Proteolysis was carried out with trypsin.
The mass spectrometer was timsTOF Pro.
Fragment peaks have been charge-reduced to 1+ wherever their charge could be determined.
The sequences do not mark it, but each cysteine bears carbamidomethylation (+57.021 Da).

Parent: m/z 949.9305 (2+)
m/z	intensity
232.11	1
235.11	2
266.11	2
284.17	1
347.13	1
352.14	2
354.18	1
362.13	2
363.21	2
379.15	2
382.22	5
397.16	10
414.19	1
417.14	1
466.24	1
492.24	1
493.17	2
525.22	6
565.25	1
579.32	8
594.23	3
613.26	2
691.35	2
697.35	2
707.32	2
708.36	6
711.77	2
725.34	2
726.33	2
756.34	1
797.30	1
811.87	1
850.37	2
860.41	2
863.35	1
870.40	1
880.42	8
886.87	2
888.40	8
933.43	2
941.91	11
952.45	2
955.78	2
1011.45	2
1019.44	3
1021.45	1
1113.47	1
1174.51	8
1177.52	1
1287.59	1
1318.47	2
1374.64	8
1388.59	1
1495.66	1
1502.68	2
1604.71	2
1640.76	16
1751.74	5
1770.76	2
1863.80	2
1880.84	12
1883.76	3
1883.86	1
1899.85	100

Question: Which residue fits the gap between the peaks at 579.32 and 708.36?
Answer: It works out to 129.04, which fits glutamate (E) (residue mass 129.04).

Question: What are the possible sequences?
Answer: CVHQSLYMGDEPTPHK [secure, 99%]

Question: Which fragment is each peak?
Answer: {"a2": 232.11, "y2": 284.17, "y3-H2O": 363.21, "b3-H2O": 379.15, "b3": 397.16, "int. HQSL": 466.24, "int. QSLY": 492.24, "b4": 525.22, "y5": 579.32, "b5-H2O": 594.23, "y6-NH3": 691.35, "b6-H2O": 707.32, "y6": 708.36, "b6": 725.34, "y14-NH3 2+": 811.87, "a7": 860.41, "b7-H2O": 870.40, "y8": 880.42, "b7": 888.40, "y9": 1011.45, "b8": 1019.44, "y10": 1174.51, "y11": 1287.59, "y12": 1374.64, "y13": 1502.68}